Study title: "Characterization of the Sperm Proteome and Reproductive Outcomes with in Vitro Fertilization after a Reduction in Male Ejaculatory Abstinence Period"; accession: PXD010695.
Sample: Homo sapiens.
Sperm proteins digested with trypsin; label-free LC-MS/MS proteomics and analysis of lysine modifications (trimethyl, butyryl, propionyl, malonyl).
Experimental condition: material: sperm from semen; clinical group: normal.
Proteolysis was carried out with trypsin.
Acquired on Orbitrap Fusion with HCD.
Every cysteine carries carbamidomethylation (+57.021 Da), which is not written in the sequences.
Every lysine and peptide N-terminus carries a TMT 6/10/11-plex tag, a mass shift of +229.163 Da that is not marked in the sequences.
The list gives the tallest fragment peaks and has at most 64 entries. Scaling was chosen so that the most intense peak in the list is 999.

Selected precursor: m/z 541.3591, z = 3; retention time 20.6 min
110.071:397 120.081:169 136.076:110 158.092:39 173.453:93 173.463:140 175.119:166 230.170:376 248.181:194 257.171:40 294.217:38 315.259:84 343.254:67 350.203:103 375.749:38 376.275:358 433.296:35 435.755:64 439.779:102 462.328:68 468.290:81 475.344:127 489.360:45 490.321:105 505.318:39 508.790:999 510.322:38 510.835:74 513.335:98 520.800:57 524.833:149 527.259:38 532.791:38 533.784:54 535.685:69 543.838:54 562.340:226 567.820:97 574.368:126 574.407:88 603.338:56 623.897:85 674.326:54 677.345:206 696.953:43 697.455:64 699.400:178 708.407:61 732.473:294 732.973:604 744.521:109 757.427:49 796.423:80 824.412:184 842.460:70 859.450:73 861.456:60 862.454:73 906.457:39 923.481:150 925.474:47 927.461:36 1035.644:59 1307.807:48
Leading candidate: KYQGLVVK, 99%
Modifications: only the fixed ones | Molecular formula: C68[13C]12H135N14[15N]3O17 | Explained intensity: 28% | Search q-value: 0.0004 | Neutral mass: 1621.055 Da | Stretches of unproven order: none
Peak labels: imm(Y) 136.08; whole tag 230.17; b1 2+ 294.22; b2 2+ 375.75; y1 376.28; b3 2+ 439.78; b4 2+ 468.29; y2 475.34; b5 2+ 524.83; p-NH3 3+ 535.69; b6 2+ 574.37; y3 574.41; b7 2+ 623.90; b2-H2O 732.47; y5 744.52; y7 1035.64
Looks chimeric with: FEGNFVHGEK (3+, m/z 541.30): y2 505.32; y3 562.34; b4 677.35; y4 699.40; b5 824.41; b6 923.48